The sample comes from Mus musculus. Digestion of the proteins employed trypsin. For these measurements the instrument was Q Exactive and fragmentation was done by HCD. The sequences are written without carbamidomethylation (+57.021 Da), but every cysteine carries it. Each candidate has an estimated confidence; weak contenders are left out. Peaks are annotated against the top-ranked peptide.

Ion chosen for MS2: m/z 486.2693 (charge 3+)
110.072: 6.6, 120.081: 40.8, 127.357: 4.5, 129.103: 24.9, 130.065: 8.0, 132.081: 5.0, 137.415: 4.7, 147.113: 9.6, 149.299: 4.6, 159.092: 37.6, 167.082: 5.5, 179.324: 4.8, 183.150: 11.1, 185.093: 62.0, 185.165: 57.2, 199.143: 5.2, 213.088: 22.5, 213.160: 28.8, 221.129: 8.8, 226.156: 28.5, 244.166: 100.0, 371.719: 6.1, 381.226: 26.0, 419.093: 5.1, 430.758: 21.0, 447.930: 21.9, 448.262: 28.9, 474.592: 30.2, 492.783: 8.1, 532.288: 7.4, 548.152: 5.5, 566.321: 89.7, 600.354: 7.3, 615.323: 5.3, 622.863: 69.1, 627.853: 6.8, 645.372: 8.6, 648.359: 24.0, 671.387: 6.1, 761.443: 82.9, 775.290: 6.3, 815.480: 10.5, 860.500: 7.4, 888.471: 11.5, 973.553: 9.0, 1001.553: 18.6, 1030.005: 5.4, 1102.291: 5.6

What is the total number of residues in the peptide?
Peptide length = 12 residues.

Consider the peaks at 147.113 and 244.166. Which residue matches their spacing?
The peaks are 97.053 apart, matching proline (P) with residue mass 97.053.

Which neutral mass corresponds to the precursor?
1455.786 Da, which is the difference m/z − 1.00728 multiplied by 3.

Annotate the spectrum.
147.113 = y1 +K; 244.166 = y2 +P; 600.354 = y5 +LGW; 492.783 = y8^2+ +RLD; 566.321 = y9^2+ +F; 622.863 = y10^2+ +L; 671.387 = y11^2+ +P; 447.930 = y11^3+; 213.088 = b2 +DP; 371.719 = b6^2+; 129.103 = y1-H2O; 226.156 = y2-H2O; 185.093 = a2; 532.288 = int FRLD; 120.081 = imm(F); 159.092 = imm(W); 448.262 = y11^3+ isotope

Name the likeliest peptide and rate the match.
DPLFRLDLGWPK - 99%